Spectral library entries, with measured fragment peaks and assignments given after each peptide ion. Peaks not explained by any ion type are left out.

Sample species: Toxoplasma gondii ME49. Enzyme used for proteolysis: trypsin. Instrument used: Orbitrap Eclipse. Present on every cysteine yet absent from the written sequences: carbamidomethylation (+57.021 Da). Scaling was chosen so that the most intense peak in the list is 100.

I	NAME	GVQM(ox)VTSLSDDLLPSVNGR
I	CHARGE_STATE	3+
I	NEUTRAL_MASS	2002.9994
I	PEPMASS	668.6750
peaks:
129.102 | 5 a2+ / 175.118 | 5 y1+ / 183.112 | 4 internal VT-H2O / 183.149 | 4 internal LP-CO
200.139 | 15 internal VQ-CO / 201.123 | 4 internal VT / 211.144 | 6 internal LP / 228.134 | 4 internal VQ
285.156 | 3 b3+ / 315.172 | 22 y6++ / 445.253 | 3 y4+ / 531.260 | 4 b5+
532.284 | 12 y5+ / 612.311 | 3 y6-NH3+ / 629.337 | 100 y6+ / 632.308 | 6 b6+
742.419 | 13 y7+ / 832.429 | 9 b8+ / 855.499 | 4 y8+ / 1149.511 | 7 b11+
$$$$
Probability correct: 0.99

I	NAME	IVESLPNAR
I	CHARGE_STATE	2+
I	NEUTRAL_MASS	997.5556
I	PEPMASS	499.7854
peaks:
86.096 | 54 immonium L/I / 173.129 | 4 internal SL-CO / 175.119 | 6 y1+ / 185.165 | 54 a2+
201.123 | 5 internal SL / 212.103 | 3 internal PN / 213.160 | 21 b2+ / 246.156 | 4 y2+
283.141 | 2 internal PNA / 316.152 | 2 internal VES / 342.202 | 2 b3+ / 360.200 | 1 y3+
411.224 | 3 b4-H2O+ / 429.233 | 1 b4+ / 440.226 | 9 y4-NH3+ / 457.252 | 35 y4+
570.336 | 7 y5+ / 657.369 | 35 y6+ / 768.399 | 10 y7-H2O+ / 786.410 | 100 y7+
885.478 | 19 y8+
$$$$
Probability correct: 0.99

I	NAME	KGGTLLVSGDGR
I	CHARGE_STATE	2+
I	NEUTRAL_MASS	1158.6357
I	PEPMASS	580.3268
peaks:
84.080 | 30 immonium K-NH3 / 175.119 | 12 y1+ / 232.140 | 65 y2+ / 326.181 | 8 b4-H2O+
404.186 | 7 y4+ / 429.283 | 6 a5+ / 439.264 | 6 b5-H2O+ / 457.276 | 9 b5+
491.221 | 35 y5+ / 570.361 | 12 b6+ / 571.320 | 25 p-H2O++ / 571.810 | 13 p-NH3++
590.290 | 42 y6+ / 669.429 | 10 b7+ / 703.374 | 52 y7+ / 816.459 | 30 y8+
917.497 | 9 y9+ / 928.510 | 24 b10+ / 974.524 | 30 y10+ / 1031.547 | 100 y11+
$$$$
Probability correct: 0.99